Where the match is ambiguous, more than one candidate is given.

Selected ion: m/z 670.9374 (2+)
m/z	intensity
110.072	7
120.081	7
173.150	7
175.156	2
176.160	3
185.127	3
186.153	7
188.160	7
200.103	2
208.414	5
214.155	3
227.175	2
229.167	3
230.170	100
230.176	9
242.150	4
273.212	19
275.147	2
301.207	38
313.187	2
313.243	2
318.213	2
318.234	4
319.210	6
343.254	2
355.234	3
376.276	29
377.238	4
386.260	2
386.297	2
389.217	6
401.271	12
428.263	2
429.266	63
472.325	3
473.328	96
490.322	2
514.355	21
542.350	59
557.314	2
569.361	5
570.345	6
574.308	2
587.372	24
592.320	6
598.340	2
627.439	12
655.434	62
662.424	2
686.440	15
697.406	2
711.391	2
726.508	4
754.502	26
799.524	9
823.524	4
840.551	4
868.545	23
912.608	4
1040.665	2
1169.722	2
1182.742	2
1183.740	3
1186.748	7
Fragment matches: 376.276 y1+, 473.328 y2+, 587.372 y3+, 686.440 y4+, 799.524 y5+, 912.608 y6+, 1040.665 y7+, 301.207 b1+, 429.266 b2+, 542.350 b3+, 655.434 b4+, 754.502 b5+, 868.545 b6+, 569.361 y3-H2O+, 570.345 y3-NH3+, 273.212 a1+, 401.271 a2+, 514.355 a3+, 627.439 a4+, 726.508 a5+, 840.551 a6+, 662.424 precursor-NH3++, 214.155 internal QL-CO, 227.175 internal LL, 242.150 internal QL, 355.234 internal QLL, 230.170 cleaved tag
Potential peptides:
  [TMT6plex]-AQLLVNPK[TMT6plex]: confident, 99%
Calculated mass: 1339.8593 Da
Share of listed intensity explained: 82%
Backbone bonds with an ion: 7 of 7
Source protein: Origin recognition complex subunit 2 (ORC2, Q13416)
Location: 40-47
Protein's organism: Homo sapiens
Measured neutral mass: 1339.860 Da
Residues the ladder does not order: none

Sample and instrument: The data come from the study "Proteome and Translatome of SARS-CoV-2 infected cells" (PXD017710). This sample is of Homo sapiens origin. Experimental condition: run type: fraction series; material: cells; fraction: 7. The proteins were cleaved with trypsin. Fragmentation was carried out by HCD, with Q Exactive HF as the instrument.